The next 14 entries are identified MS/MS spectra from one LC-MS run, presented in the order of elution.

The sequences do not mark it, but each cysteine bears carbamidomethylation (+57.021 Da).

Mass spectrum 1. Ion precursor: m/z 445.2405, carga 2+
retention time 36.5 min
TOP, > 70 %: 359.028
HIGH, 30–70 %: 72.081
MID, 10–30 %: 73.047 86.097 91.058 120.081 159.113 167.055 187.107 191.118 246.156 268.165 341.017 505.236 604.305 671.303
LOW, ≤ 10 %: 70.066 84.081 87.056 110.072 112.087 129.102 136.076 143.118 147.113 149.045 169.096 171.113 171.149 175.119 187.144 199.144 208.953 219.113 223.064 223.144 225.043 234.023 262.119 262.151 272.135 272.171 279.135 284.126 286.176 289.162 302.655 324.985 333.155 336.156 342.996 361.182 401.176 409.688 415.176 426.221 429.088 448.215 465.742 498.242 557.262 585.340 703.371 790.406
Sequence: VSVVGSDAR [99%]
Bond coverage: 8 of 8; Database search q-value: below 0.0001; Neutral mass: 888.466 Da
Labelled peaks:
Imm-V	72.08
Imm-R-17	112.09
a2	159.11
b2-18	169.10
y1	175.12
b2	187.11
y2	246.16
b3-18	268.17
b3	286.18
y6(2+)	302.66
y3	361.18
y4	448.22
y5	505.24
y6	604.31
y7	703.37
y8	790.41
Probably co-isolated: AFNMHNR (2+, m/z 445.21): b2 219.11, y2 289.16, b3 333.16, y3 426.22, y4 557.26, y5 671.30

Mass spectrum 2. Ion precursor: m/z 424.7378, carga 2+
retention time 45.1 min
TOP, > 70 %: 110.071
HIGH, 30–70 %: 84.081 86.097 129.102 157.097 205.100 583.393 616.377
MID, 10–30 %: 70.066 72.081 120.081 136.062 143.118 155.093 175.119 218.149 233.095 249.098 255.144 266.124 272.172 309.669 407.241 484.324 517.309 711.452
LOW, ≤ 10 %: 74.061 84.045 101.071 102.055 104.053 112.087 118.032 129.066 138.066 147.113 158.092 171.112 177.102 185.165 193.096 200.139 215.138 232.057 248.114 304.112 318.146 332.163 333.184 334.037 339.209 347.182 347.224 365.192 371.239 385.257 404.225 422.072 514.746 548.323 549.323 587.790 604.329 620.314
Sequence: TMVIQTR [98%]
Bond coverage: 4 of 6; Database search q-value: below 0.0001; Neutral mass: 847.461 Da
Labelled peaks:
Imm-V	72.08
a1	74.06
Imm-Q-17	84.05
Imm-L/I	86.10
Imm-Q	101.07
Imm-M	104.05
Imm-R-17	112.09
y1-17	158.09
y1	175.12
a2	205.10
b2	233.10
b3	332.16
y3	404.23
y4	517.31
y5	616.38
Probably co-isolated: HQVIVPR (2+, m/z 424.76): b2 266.12, y2 272.17, b3 365.19, y3 371.24, y4 484.32, y5 583.39, y6 711.45

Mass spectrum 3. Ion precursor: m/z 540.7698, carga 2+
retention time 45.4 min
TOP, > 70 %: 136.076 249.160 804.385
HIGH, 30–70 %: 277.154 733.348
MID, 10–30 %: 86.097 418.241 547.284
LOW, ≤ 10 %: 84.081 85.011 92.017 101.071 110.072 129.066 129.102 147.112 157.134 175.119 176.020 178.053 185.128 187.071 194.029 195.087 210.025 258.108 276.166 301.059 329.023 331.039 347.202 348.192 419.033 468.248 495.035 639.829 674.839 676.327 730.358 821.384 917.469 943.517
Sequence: YLAGEEAATR [99%]
Bond coverage: 9 of 9; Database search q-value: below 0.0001; Neutral mass: 1079.525 Da
Labelled peaks:
Imm-L/I	86.10
AG-28 internal	101.07
AG internal	129.07
Imm-Y	136.08
LA-28 internal	157.13
y1	175.12
LA internal	185.13
GE internal	187.07
a2	249.16
AGE internal	258.11
y2	276.17
b2	277.15
y3	347.20
b3	348.19
y4	418.24
y5	547.28
y6	676.33
y7	733.35
y8	804.39
y9	917.47

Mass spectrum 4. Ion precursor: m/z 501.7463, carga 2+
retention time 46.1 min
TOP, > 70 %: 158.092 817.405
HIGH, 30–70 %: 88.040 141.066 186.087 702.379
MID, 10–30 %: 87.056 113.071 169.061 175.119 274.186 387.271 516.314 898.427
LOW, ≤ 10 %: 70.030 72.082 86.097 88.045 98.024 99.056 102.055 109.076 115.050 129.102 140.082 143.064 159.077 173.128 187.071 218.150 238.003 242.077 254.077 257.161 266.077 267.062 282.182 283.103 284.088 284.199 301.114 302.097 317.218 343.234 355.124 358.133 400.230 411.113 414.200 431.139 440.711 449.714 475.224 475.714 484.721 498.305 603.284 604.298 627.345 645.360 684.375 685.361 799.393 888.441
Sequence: NADGEELVR [99%]
Bond coverage: 8 of 8; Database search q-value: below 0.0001; Neutral mass: 1001.478 Da
Labelled peaks:
Imm-V	72.08
Imm-L/I	86.10
a1	87.06
Imm-D	88.04
Imm-E	102.06
a2	158.09
AD-28 internal	159.08
b2-17	169.06
y1	175.12
b2	186.09
AD internal	187.07
y2-17	257.16
y2	274.19
b3-18	283.10
b3-17	284.09
b3	301.11
DGE internal	302.10
b4	358.13
y3	387.27
DGEE internal	431.14
y4-18	498.31
y4	516.31
y5-18	627.35
y5	645.36
y6	702.38
y7-18	799.39
y7	817.41
y8	888.44

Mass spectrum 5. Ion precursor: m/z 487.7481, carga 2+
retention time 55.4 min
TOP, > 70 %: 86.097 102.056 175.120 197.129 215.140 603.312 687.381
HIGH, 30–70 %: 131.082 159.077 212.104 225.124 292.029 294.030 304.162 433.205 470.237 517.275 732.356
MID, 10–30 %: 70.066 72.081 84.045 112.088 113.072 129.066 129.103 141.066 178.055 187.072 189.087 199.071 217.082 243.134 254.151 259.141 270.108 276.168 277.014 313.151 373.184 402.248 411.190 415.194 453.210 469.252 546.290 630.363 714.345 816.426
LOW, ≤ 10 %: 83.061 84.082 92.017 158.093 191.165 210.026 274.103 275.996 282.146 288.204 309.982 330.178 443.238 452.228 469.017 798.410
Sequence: ASEGLDNLR [99%]
Bond coverage: 8 of 8; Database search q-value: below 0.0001; Neutral mass: 973.482 Da
Labelled peaks:
Imm-E-18	84.05
Imm-L/I	86.10
Imm-E	102.06
Imm-R-17	112.09
a2	131.08
b2-18	141.07
y1-17	158.09
b2	159.08
y1	175.12
y4(2+)	259.14
b3-18	270.11
SEG internal	274.10
y2	288.20
y3	402.25
y8(2+)	452.23
y4	517.28
y5	630.36
y6	687.38
y7-18	798.41
y7	816.43

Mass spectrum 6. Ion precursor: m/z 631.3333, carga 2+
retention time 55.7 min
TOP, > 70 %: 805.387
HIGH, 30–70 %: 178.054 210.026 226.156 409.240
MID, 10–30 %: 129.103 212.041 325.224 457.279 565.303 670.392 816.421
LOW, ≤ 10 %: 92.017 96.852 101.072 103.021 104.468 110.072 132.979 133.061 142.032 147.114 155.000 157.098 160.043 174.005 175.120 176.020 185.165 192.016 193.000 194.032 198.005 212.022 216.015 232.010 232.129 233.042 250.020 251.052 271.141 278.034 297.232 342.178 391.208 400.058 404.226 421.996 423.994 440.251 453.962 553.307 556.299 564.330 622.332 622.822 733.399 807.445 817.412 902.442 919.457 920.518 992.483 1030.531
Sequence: YARGELDPKVN [95%]
Bond coverage: 5 of 10; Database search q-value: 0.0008; Neutral mass: 1260.652 Da
Labelled peaks:
y1	133.06
y2	232.13
PKV internal	325.22
b3	391.21
y4-17	440.25
y4	457.28
b10-18(2+)	556.30
b10(2+)	565.30
precursor-18(2+)	622.33
precursor-17(2+)	622.82
b7	805.39
b8	902.44
b9	1030.53

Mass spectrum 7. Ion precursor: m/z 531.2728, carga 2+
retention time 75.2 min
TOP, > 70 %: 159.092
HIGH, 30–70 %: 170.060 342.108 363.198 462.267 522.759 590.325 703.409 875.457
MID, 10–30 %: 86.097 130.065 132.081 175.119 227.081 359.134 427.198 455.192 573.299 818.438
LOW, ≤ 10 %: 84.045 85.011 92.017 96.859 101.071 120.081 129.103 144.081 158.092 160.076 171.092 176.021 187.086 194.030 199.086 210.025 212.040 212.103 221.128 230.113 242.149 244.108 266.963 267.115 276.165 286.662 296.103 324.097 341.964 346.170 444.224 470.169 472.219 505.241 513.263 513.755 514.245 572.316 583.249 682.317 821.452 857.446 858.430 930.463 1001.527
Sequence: WGDLQVSTR [99%]
Bond coverage: 8 of 8; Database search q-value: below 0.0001; Neutral mass: 1060.531 Da
Labelled peaks:
Imm-Q-17	84.05
Imm-L/I	86.10
Imm-Q	101.07
y1-17	158.09
Imm-W	159.09
y1	175.12
LQ internal	242.15
b2	244.11
y2	276.17
y5-18(2+)	286.66
y3-17	346.17
b3	359.13
y3	363.20
a4	444.22
y4	462.27
b4	472.22
precursor-17(2+)	522.76
y5-18	572.32
y5-17	573.30
b5-17	583.25
y5	590.33
b6-17	682.32
y6	703.41
y7	818.44
y8-18	857.45
y8-17	858.43
y8	875.46

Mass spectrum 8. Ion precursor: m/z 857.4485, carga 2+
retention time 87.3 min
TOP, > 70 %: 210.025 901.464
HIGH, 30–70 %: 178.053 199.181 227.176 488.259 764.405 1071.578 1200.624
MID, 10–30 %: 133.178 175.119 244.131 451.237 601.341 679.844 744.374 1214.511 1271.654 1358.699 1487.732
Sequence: LLESAEGIHYIAQGGR [99%]
Bond coverage: 10 of 15; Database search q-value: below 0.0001; Neutral mass: 1712.882 Da
Labelled peaks:
y1	175.12
a2	199.18
b2	227.18
y8(2+)	451.24
y5	488.26
y6	601.34
y13(2+)	679.84
y14(2+)	744.37
y7	764.41
y8	901.46
y10	1071.58
y11	1200.62
y12	1271.65
y13	1358.70
y14	1487.73

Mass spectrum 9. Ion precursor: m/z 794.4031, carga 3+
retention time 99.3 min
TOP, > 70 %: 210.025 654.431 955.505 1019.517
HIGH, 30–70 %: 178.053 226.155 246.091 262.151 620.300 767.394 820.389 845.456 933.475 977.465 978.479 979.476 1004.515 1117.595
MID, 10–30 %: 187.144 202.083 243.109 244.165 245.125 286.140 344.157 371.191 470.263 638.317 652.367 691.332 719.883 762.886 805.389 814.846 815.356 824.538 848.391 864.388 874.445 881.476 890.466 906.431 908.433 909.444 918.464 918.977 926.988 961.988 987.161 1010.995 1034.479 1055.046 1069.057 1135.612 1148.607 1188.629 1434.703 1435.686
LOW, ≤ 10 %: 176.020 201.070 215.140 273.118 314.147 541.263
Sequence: SGGAAQGYAERHDEQAVPVIGLR [90%]
Bond coverage: 8 of 22; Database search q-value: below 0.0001; Neutral mass: 2380.187 Da
Labelled peaks:
b3	202.08
a4	245.13
b4	273.12
b5	344.16
y6	654.43
y8	824.54
y15(2+)	845.46
b17(2+)	864.39
y16(2+)	926.99
y17(2+)	955.51
y19(2+)	1055.05

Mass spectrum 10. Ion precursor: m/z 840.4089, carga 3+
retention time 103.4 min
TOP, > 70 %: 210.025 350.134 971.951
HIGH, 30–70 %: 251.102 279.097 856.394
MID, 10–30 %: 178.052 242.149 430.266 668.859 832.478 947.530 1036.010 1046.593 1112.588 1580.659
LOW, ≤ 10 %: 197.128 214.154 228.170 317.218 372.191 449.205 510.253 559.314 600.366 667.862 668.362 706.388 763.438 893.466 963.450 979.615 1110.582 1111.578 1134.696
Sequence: DYAVKPMNCPCHVQIFNQGLK [90%]
Bond coverage: 9 of 20; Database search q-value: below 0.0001; Neutral mass: 2518.205 Da
Labelled peaks:
QI-28 internal	214.15
VK internal	228.17
QI internal	242.15
a2	251.10
b2	279.10
y3	317.22
b3	350.13
b4	449.21
y5	559.31
y6	706.39
y8	947.53
y16-17(2+)	963.45
y16(2+)	971.95
y17(2+)	1036.01
y9	1046.59

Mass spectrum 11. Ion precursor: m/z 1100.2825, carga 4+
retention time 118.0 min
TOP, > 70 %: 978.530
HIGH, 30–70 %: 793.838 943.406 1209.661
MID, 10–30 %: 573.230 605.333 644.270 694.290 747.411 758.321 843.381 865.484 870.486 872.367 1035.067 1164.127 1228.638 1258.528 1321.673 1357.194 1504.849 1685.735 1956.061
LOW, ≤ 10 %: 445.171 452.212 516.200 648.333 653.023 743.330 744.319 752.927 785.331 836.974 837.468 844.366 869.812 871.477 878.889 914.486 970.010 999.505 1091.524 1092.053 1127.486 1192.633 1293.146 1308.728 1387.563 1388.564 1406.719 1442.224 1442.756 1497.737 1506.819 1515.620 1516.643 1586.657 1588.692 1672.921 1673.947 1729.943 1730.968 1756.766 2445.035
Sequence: MQFQHAEAPSMEQAVAGEEEELPEGPAPVVPLEPVRNEQK [99%]
Bond coverage: 22 of 39; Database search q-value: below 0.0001; Neutral mass: 4397.101 Da
Labelled peaks:
PSME internal	445.17
PEGPA internal	452.21
PSMEQ internal	573.23
y10(2+)	605.33
PSMEQA internal	644.27
b12(2+)	694.29
b6	743.33
y13(2+)	752.93
b13(2+)	758.32
b14-17(2+)	785.33
b14(2+)	793.84
y15(2+)	836.97
y15(2+) iso1	837.47
b15(2+)	843.38
y16(2+)	865.48
y7	870.49
b7	872.37
b16(2+)	878.89
b8	943.41
y18-17(2+)	970.01
y18(2+)	978.53
y8	999.51
y19(2+)	1035.07
b10	1127.49
y21(2+)	1164.13
y10-17	1192.63
y10	1209.66
y22(2+)	1228.64
b11	1258.53
y23(2+)	1293.15
y11	1308.73
y24(2+)	1321.67
y25(2+)	1357.19
b12	1387.56
b12 iso1	1388.56
y26(2+)	1406.72
y27(2+)	1442.22
y28-17(2+)	1497.74
y13	1504.85
b13	1515.62
b14	1586.66
y15	1672.92
b15	1685.74
y16	1729.94
b16	1756.77
y18	1956.06

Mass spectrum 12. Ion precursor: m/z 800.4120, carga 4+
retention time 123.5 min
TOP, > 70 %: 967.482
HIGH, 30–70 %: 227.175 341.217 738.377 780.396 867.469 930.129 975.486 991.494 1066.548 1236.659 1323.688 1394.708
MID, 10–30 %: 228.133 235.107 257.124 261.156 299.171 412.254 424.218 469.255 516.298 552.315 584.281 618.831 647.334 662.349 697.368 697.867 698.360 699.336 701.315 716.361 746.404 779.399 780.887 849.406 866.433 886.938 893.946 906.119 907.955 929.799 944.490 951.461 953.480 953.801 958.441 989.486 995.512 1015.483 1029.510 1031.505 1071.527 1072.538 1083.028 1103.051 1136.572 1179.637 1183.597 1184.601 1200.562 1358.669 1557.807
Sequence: IINAATDEVKEIESQYASGLVTQGEKYNK [99%]
Bond coverage: 21 of 28; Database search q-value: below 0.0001; Neutral mass: 3197.619 Da
Labelled peaks:
b2	227.18
IN internal	228.13
YA internal	235.11
NAA internal	257.12
y2	261.16
INA internal	299.17
b3	341.22
b4	412.25
y3	424.22
y4	552.32
y11(2+)	618.83
y12(2+)	662.35
y13(2+)	697.87
y6	738.38
y14(2+)	779.40
y7-17	849.41
y7	866.43
y16(2+)	886.94
b16-18(2+)	893.95
y24(3+)	906.12
y25(3+)	929.80
y25(3+) iso1	930.13
y17(2+)	951.46
y26(3+)	953.48
y8	967.48
y27(3+)	991.49
y9	1066.55
y19(2+)	1072.54
y20(2+)	1136.57
y10	1179.64
b11	1184.60
y11	1236.66
y12	1323.69
y24(2+)	1358.67
y13	1394.71
y14	1557.81

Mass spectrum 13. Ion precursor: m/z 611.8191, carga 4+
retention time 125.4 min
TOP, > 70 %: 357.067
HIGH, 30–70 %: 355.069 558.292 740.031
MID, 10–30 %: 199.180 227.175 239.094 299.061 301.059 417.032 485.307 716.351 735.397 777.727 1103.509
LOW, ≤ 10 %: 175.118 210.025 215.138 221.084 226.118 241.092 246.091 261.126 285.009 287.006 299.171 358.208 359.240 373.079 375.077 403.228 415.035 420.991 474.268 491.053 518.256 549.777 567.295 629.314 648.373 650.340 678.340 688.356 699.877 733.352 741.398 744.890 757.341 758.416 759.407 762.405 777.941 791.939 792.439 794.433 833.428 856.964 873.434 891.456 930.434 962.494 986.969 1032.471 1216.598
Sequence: ILANFADRLEADQRIEDDLAR [95%]
Bond coverage: 10 of 20; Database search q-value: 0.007; Neutral mass: 2443.247 Da
Labelled peaks:
y1	175.12
a2	199.18
b2	227.18
LAN internal	299.17
y3	359.24
y4	474.27
y9-17(2+)	549.78
y9(2+)	558.29
y14(3+)	567.30
y16(3+)	629.31
y17(3+)	678.34
y18(3+)	716.35
y19(3+)	740.03
y20(3+)	777.73

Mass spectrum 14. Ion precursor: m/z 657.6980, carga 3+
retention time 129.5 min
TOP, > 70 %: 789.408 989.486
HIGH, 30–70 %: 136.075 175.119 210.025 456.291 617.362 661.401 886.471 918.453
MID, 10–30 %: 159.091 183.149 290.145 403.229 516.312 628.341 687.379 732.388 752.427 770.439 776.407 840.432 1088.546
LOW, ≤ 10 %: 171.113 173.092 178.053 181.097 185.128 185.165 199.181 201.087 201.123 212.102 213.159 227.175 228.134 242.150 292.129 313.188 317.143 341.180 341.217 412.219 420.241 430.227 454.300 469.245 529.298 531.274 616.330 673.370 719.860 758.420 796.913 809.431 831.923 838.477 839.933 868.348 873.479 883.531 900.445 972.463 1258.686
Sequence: ASASLVIAGLVAEGDTLIDR [99%]
Bond coverage: 14 of 19; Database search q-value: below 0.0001; Neutral mass: 1970.072 Da
Labelled peaks:
GL internal	171.11
AE-28 internal	173.09
y1	175.12
IA internal	185.13
LV-28 internal	185.17
LI-28 internal	199.18
AE internal	201.09
SL internal	201.12
b3-18	212.10
LV internal	213.16
LI internal	227.18
IAG internal	242.15
y2	290.15
b4	317.14
VIAG internal	341.22
y3	403.23
b5-18	412.22
b5	430.23
y4	516.31
b6	529.30
y5	617.36
y6	732.39
b9-18	752.43
b9	770.44
y7	789.41
b10	883.53
y8-18	900.45
y8	918.45
y9-17	972.46
y9	989.49
y10	1088.55

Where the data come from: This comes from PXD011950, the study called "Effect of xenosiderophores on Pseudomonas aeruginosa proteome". Biological source: Pseudomonas aeruginosa PAO1. The study asks how Pseudomonas aeruginosa changes its proteome when it senses siderophores made by other microbes (xenosiderophores). PAO1 was grown under iron starvation with or without different xenosiderophores, and cell lysates were analysed by shotgun proteomics in biological triplicates. Conditions of this sample: strain: PAO1; material: cell lysate; medium: iron-starvation medium. Digestion enzyme: trypsin. Instrument of acquisition: Q Exactive.